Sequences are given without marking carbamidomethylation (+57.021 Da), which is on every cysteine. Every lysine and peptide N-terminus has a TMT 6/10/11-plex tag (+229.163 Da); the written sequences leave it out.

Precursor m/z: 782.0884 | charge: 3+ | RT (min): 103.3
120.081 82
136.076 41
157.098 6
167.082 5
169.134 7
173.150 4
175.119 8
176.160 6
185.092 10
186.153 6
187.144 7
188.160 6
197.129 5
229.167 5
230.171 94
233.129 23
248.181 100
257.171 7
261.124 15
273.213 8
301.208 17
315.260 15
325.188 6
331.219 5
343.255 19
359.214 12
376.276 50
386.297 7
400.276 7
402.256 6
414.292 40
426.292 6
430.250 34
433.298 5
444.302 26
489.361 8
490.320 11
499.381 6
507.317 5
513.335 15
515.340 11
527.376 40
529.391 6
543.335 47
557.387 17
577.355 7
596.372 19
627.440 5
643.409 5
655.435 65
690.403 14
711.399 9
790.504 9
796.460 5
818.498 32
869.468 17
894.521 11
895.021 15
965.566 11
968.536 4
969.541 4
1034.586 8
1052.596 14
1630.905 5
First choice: ALIQYFSPYVSADM(+15.99)HK
Confidence in the match: 0.99
Chemical formula: C103[13C]8H168N22[15N]2O29S; Calculated mass: 2343.2339 Da; Mass error: +4.0 ppm; Matched intensity: 54%; Source protein: COP9 signalosome complex subunit 1 (Gps1, Q99LD4); Location: 353-368; Protein's organism: Mus musculus; Observed mass: 2343.243 Da; Residues whose order the peaks leave open: P8-M14
Identified fragments:
120.081 82 imm. F
136.076 41 imm. Y
157.098 6 unknown
167.082 5 unknown
169.134 7 unknown
173.150 4 unknown
175.119 8 unknown
176.160 6 unknown
185.092 10 unknown
186.153 6 unknown
187.144 7 unknown
188.160 6 unknown
197.129 5 unknown
229.167 5 unknown
230.171 94 cleaved tag
233.129 23 unknown
248.181 100 unknown
257.171 7 y2++
261.124 15 unknown
273.213 8 a1+
301.208 17 b1+
315.260 15 unknown
325.188 6 unknown
331.219 5 unknown
343.255 19 unknown
359.214 12 unknown
376.276 50 y1+
386.297 7 a2+
400.276 7 unknown
402.256 6 unknown
414.292 40 b2+
426.292 6 unknown
430.250 34 unknown
433.298 5 unknown
444.302 26 unknown
489.361 8 unknown
490.320 11 unknown
499.381 6 a3+
507.317 5 unknown
513.335 15 y2+
515.340 11 unknown
527.376 40 b3+
529.391 6 unknown
543.335 47 unknown
557.387 17 unknown
577.355 7 unknown
596.372 19 y3-CH4SO+
627.440 5 a4+
643.409 5 unknown
655.435 65 b4+
690.403 14 unknown
711.399 9 y4-CH4SO+
790.504 9 a5+
796.460 5 unknown
818.498 32 b5+
869.468 17 y6-CH4SO+
894.521 11 unknown
895.021 15 unknown
965.566 11 b6+
968.536 4 y7-CH4SO+
969.541 4 y7-CH4SO+ M+1
1034.586 8 b7-H2O+
1052.596 14 b7+
1630.905 5 unknown

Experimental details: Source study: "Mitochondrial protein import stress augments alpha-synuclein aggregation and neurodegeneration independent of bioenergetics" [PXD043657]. Sample: Mus musculus. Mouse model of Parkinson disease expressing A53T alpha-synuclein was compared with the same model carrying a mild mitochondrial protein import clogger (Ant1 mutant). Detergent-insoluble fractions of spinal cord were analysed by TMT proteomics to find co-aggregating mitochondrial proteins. Protease used: trypsin. Instrument used: Orbitrap Fusion Lumos.